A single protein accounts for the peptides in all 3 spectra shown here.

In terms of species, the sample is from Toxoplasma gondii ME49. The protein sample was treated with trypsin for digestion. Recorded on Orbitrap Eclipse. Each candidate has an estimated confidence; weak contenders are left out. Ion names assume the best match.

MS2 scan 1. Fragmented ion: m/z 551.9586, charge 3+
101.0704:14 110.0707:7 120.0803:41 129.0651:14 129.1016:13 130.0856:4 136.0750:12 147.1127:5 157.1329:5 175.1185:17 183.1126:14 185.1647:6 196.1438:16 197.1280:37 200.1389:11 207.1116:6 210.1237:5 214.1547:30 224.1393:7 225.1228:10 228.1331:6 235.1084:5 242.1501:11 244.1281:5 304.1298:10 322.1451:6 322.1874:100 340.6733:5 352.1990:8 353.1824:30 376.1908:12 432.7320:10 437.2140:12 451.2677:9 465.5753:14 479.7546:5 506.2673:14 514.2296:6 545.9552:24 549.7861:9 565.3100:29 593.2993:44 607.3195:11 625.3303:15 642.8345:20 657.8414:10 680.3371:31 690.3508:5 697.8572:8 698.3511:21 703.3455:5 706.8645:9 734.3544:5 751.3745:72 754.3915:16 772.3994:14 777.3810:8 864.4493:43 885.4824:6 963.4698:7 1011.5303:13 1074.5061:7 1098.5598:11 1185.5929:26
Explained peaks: a1 101.0704, Imm-F 120.0803, y1 175.1185, int. QV-CO 200.1389, int. SF-CO 207.1116, a2 214.1547, b2-H2O 224.1393, b2-NH3 225.1228, int. QV 228.1331, int. SF 235.1084, b2 242.1501, int. DK 244.1281, y2 322.1874, y5²⁺ 340.6733, b3-H2O 352.1990, b3-NH3 353.1824, y6²⁺ 376.1908, y7²⁺ 432.7320, y3 437.2140, b4-H2O 451.2677, y8²⁺ 506.2673, p-H2O³⁺ 545.9552, y9²⁺ 549.7861, y4 565.3100, y10²⁺ 593.2993, b6-H2O 625.3303, y11²⁺ 642.8345, b12-H2O²⁺ 657.8414, y5 680.3371, y12-H2O²⁺ 697.8572, y12-NH3²⁺ 698.3511, y12²⁺ 706.8645, y6-NH3 734.3544, y6 751.3745, b7-H2O 772.3994, b8-H2O 885.4824, y8 1011.5303, y9 1098.5598, y10 1185.5929
Leading candidate: QIQVSSFLADKDFR
Match probability: 99%

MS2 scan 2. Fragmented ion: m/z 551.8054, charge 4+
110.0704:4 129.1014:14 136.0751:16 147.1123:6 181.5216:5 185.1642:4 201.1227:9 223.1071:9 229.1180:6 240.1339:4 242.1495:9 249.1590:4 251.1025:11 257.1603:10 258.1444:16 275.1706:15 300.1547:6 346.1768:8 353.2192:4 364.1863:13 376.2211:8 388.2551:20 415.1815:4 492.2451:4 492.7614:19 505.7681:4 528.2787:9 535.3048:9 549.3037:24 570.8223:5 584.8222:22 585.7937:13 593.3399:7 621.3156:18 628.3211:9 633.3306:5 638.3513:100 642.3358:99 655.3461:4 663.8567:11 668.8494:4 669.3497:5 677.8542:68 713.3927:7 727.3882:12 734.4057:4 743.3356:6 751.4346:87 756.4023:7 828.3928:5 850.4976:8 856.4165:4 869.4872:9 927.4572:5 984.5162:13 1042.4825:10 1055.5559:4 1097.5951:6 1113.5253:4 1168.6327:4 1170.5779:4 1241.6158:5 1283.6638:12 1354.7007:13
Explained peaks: Imm-H 110.0704, y1-H2O 129.1014, Imm-Y 136.0751, y1 147.1123, int. IS 201.1227, int. SY-CO 223.1071, int. LD 229.1180, int. LQ 242.1495, int. SY 251.1025, y2-H2O 257.1603, y2-NH3 258.1444, y2 275.1706, int. DLA 300.1547, int. ISY-H2O 346.1768, int. ISY 364.1863, y6²⁺ 376.2211, y3 388.2551, int. DLAD 415.1815, int. SYLQ 492.2451, b8²⁺ 492.7614, b9²⁺ 549.3037, b10²⁺ 584.8222, b5 593.3399, b11-H2O²⁺ 633.3306, y5 638.3513, b11²⁺ 642.3358, b12-H2O²⁺ 668.8494, b12-H2O²⁺ 13C 669.3497, b12²⁺ 677.8542, b13²⁺ 727.3882, y6-NH3 734.4057, y6 751.4346, b6 756.4023, y7 850.4976, b7 869.4872, b8 984.5162, b9 1097.5951, b10 1168.6327, b11 1283.6638, b12 1354.7007
Leading candidate: LKDVHYLDLADAVISYLQK
Match probability: 99%

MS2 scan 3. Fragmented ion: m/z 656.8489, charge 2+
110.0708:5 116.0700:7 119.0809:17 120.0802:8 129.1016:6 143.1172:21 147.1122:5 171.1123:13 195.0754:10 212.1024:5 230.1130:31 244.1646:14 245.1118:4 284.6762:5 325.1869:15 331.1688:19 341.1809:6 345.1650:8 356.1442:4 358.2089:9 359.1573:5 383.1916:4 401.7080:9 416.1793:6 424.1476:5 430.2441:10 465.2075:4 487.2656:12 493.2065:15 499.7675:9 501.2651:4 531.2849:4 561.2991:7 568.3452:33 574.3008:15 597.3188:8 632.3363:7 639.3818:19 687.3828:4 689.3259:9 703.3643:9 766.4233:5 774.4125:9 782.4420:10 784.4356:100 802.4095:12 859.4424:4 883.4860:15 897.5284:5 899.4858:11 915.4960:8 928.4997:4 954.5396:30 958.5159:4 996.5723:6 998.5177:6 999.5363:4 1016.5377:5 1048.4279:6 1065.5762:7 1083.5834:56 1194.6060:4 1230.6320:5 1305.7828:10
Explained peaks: y1-H2O 129.1016, int. GL-CO 143.1172, y1 147.1122, int. GL 171.1123, b2-H2O 212.1024, b2 230.1130, b3 359.1573, b4 416.1793, y3 430.2441, y4 487.2656, y5 574.3008, y11-H2O²⁺ 597.3188, y6 687.3828, y7-H2O 766.4233, y7 784.4356, y8 897.5284, y9 954.5396, y10-H2O 1065.5762, y10 1083.5834, y11-NH3 1194.6060
Leading candidate: TQEGLPLSGPWK
Match probability: 99%

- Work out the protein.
  Transmembrane protein (TGME49_267590, S8F244).

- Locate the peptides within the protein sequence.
  QIQVSSFLADKDFR (111-124), LKDVHYLDLADAVISYLQK (311-329), TQEGLPLSGPWK (336-347).

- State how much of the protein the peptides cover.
  Covered: 45 of 930 residues = 5%.